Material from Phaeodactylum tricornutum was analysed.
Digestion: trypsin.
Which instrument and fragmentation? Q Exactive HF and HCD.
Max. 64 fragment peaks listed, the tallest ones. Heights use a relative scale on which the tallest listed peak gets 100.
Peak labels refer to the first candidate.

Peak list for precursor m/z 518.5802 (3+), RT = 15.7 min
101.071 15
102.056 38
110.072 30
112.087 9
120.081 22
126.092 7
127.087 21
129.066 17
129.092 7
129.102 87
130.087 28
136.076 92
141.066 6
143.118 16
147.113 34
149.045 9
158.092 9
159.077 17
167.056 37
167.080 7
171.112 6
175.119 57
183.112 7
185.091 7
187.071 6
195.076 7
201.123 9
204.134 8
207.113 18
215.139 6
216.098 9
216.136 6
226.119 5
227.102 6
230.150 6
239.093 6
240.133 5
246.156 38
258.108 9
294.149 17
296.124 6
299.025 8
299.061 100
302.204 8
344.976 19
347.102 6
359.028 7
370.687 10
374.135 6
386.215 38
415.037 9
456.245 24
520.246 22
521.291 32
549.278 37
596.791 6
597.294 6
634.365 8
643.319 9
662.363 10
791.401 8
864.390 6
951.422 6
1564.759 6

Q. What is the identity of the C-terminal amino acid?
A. Residue: lysine (K).

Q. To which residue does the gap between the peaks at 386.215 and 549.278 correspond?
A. Taking the difference yields 163.063, in agreement with tyrosine (Y), residue mass 163.063.

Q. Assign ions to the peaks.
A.
mz,ion
101.071,Imm-Q
102.056,Imm-E
112.087,Imm-R-NH3
129.102,y1-H2O
130.087,y1-NH3
136.076,Imm-Y
147.113,y1
230.150,y2-CH4SO
294.149,y2
386.215,b3
456.245,y4-CH4SO
520.246,y4
549.278,b4
634.365,a5
662.363,b5
791.401,b6

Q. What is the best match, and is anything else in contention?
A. RTQYLEENPEM[Oxidation]K 99%

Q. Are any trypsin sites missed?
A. Missed cleavage count: 1; located after R1.

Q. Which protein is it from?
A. LL-diaminopimelate aminotransferase (PTTT1_LOCUS19974, A0A8J9T4L1), residues 59 to 70.